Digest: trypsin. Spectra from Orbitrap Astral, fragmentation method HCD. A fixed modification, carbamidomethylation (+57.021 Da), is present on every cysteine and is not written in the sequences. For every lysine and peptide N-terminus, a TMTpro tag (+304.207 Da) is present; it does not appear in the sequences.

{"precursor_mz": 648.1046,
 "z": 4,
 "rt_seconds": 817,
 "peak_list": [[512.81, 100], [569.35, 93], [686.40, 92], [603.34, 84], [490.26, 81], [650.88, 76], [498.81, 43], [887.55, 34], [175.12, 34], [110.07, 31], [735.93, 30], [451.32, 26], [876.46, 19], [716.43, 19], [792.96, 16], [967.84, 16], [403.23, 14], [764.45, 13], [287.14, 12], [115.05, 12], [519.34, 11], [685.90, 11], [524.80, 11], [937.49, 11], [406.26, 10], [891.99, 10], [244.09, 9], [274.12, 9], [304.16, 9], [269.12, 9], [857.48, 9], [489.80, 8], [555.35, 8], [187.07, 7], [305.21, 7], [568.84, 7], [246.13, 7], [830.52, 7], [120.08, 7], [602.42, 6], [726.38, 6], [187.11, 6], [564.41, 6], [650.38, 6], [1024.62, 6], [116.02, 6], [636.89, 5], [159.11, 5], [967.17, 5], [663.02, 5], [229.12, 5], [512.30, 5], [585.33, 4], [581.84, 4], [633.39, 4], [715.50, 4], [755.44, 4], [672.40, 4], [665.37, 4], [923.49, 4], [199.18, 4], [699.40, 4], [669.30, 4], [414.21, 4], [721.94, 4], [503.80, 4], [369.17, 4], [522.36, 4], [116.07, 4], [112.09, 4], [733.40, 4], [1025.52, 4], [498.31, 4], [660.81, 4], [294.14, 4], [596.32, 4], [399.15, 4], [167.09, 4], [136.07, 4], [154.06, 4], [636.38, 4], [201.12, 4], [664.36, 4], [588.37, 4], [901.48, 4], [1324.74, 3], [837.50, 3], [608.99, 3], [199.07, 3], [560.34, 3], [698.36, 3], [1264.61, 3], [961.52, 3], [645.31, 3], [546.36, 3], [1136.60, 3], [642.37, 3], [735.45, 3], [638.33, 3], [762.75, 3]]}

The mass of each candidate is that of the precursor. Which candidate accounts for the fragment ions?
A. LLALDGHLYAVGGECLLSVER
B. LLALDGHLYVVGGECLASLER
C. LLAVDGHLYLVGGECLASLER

A, LLALDGHLYAVGGECLLSVER. Ion types: b and y; matched: 20 for A, 10 for B and 3 for C.

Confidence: 99%
Peak assignments: 110.07 imm(H), 112.09 imm(R-NH3), 115.05 int. GG, 136.07 imm(Y), 159.11 int. SV-CO, 175.12 y1, 187.07 int. GE, 187.11 int. SV, 201.12 int. LS, 229.12 int. LD, 244.09 int. GGE, 274.12 int. CL, 287.14 y2-NH3, 304.16 y2, 305.21 intact tag, 403.23 y3, 490.26 y4, 503.80 b7-H2O(2+), 512.81 b7(2+), 560.34 b8-H2O(2+), 569.35 b8(2+), 585.33 y5-H2O, 602.42 b3, 603.34 y5, 650.88 b9(2+), 686.40 b10(2+), 699.40 y6-NH3, 715.50 b4, 716.43 y6, 735.93 b11(2+), 755.44 b12-H2O(2+), 764.45 b12(2+), 792.96 b13(2+), 830.52 b5, 857.48 b14(2+), 876.46 y7, 887.55 b6, 937.49 b15(2+)